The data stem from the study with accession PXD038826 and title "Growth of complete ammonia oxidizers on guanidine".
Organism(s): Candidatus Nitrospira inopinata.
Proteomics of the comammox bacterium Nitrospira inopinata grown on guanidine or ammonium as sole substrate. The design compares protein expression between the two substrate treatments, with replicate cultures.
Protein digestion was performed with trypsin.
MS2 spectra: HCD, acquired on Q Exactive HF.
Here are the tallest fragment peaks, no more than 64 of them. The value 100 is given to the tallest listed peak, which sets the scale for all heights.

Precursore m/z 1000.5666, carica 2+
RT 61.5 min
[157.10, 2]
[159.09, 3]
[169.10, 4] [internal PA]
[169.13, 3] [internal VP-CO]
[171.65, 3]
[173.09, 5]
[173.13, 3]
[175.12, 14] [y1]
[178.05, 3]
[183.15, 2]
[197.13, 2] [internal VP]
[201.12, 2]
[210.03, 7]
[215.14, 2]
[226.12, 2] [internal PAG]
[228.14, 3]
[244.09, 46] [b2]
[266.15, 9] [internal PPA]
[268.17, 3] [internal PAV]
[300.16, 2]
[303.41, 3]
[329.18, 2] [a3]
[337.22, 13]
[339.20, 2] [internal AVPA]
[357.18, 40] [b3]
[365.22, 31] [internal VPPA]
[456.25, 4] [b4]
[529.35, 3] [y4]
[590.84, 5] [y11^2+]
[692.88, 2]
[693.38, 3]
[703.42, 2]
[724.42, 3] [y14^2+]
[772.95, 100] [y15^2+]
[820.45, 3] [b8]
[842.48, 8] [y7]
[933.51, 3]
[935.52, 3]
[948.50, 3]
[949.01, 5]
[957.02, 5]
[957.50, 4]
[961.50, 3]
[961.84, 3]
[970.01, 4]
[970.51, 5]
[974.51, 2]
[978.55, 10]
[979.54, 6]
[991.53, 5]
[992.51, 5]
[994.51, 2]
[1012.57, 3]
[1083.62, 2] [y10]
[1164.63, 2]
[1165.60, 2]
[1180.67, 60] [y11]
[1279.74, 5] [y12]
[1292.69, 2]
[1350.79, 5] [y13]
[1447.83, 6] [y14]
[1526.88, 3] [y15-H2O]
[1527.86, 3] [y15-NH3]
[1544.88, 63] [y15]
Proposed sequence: DQLVPPAVPAGLPSELLQR
Probability: 0.99
Elemental formula: C90H150N24O27 | Bond coverage: 11 of 18 | Protein's organism: Candidatus Nitrospira | Observed mass: 1999.119 Da